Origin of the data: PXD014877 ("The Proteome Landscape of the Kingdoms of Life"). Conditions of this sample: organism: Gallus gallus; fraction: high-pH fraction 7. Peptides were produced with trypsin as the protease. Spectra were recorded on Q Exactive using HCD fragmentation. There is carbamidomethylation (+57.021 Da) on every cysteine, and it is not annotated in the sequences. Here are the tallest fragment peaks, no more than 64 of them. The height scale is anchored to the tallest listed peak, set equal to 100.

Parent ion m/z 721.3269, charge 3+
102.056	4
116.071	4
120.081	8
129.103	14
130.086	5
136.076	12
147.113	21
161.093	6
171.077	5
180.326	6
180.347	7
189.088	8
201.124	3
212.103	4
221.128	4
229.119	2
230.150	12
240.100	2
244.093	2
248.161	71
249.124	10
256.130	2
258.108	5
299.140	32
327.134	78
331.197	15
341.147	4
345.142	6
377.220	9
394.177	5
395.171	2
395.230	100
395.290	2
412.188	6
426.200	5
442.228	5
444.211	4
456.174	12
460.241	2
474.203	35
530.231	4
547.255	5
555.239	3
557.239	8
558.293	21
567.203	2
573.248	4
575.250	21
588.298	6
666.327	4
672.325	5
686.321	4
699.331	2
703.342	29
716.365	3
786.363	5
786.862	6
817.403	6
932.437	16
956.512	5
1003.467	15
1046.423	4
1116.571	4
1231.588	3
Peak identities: 147.113 (y1), 331.197 (y3), 460.241 (y4), 588.298 (y5), 716.365 (y6), 817.403 (y7), 932.437 (y8), 1003.467 (y9), 1116.571 (y10), 1231.588 (y11), 786.363 (y14++), 189.088 (b2), 1046.423 (b10), 129.103 (y1-H2O), 130.086 (y1-NH3), 442.228 (y4-H2O), 699.331 (y6-NH3), 171.077 (b2-H2O), 258.108 (b3-H2O), 345.142 (b4-H2O), 444.211 (b5-H2O), 573.248 (b6-H2O), 161.093 (a2), 341.147 (int EPN), 456.174 (int PNED), 102.056 (imm(E)), 786.862 (y14++ M+1)
Peptide call: STSSVEPNEDLADTQQEPSK, secure
Elemental formula: C87H140N24O40
Error: -3.2 ppm
Share of listed intensity explained: 26%
Cleavages seen: 12 of 19
Protein's organism: Gallus gallus
Order not shown by the fragments: S1-T2, S3-E6, P7-E9, P18-S19